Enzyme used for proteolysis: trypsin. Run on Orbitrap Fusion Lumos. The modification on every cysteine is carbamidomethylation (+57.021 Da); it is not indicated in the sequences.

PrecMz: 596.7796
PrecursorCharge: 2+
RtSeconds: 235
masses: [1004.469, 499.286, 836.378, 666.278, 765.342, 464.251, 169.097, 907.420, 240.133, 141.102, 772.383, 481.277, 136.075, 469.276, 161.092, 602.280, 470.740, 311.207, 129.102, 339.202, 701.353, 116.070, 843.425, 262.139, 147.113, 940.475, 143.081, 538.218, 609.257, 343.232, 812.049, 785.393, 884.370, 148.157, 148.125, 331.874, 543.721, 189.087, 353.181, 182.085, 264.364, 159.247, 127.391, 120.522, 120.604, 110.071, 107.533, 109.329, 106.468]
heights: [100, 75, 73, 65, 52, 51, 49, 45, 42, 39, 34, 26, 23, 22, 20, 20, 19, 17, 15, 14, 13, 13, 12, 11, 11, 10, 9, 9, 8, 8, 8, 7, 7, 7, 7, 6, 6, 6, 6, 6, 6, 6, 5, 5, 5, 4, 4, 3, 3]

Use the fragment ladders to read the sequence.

Precursor neutral mass is 1191.545 Da (m/z 596.7796, charge state 2+).

Beginning at water plus a proton (19.018), read the y ions from the C-terminus:
y1 147.113: +128.095 = K
y2 262.139: +115.026 = D
y4 538.218: +276.079 = possibly E + M(+15.99)
y5 609.257: +71.039 = A
y6 666.278: +57.021 = G
y7 765.342: +99.064 = V
y8 836.378: +71.036 = A
y9 907.420: +71.042 = A
y10 1004.469: +97.049 = P
From the final y ion to the whole peptide (MH+): 188.08 = possibly S + T

Partial sequence: <188.08>PAAVGA<276.079>DK.

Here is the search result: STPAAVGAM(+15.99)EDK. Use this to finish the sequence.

ST weighs 188.080, for the gap of 188.08.
M(+15.99)E weighs 276.078, for the gap of 276.079.
Its calculated mass is 1191.544 Da, and the precursor gives 1191.545.

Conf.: 99%
Peak identities: 1004.47 = y10 | 836.38 = y8 | 666.28 = y6 | 765.34 = y7 | 907.42 = y9 | 240.13 = internal PAA | 772.38 = y8-CH4SO | 161.09 = a2 | 602.28 = y6-CH4SO | 129.10 = y1-H2O | 339.20 = internal PAAV | 843.43 = y9-CH4SO | 262.14 = y2 | 147.11 = y1 | 940.48 = y10-CH4SO | 538.22 = y4 | 609.26 = y5 | 189.09 = b2